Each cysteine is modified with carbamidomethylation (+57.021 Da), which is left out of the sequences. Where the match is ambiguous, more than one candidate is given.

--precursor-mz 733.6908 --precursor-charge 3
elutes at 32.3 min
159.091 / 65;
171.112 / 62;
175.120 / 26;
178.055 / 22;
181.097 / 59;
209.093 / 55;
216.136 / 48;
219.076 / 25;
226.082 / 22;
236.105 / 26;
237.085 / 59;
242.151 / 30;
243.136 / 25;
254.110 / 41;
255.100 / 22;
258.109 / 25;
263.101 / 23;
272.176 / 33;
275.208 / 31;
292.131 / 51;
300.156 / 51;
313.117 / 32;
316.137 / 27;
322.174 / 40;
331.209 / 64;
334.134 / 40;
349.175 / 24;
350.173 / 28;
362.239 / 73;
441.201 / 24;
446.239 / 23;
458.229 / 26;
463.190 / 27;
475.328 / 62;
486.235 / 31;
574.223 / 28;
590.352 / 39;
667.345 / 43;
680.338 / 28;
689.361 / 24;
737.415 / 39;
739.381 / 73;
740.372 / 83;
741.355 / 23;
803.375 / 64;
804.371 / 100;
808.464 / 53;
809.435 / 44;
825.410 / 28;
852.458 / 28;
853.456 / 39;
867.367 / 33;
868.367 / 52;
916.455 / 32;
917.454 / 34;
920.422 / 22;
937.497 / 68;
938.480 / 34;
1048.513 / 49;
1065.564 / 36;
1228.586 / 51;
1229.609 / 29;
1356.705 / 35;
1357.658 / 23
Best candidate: [Acetyl]-QTIENSQGAYQEAFDISKK (0.85)
Calculated monoisotopic mass: 2198.0491 Da
Precursor mass error: +0.6 ppm
Bond coverage: 9 of 18
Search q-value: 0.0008
Protein match: 14-3-3 protein theta (Ywhaq, P68254)
Protein positions: 140-158
Residues the ladder does not order: Q1-Q7, G8-Y10
Fragment ions:
| m/z | ion |
|---|---|
| 254.110 | b(2)-H2O |
| 255.100 | b(2)-NH3 |
| 275.208 | y(2) |
| 292.131 | internal-GAY |
| 362.239 | y(3) |
| 458.229 | internal-TIEN |
| 475.328 | y(4) |
| 590.352 | y(5) |
| 737.415 | y(6) |
| 808.464 | y(7) |
| 937.497 | y(8) |
| 1048.513 | y(9)-NH3 |
| 1065.564 | y(9) |
| 1356.705 | y(12) |

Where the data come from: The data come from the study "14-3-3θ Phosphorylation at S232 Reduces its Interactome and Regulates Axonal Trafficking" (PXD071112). The sample was taken from Mus musculus. Sample details: material: cerebral cortex; genotype: Cre control; sex: male; time: 3 months of age; extract: anti-14-3-3θ immunoprecipitation. Cleaved with trypsin. MS2 spectra: HCD, acquired on LTQ Orbitrap Velos.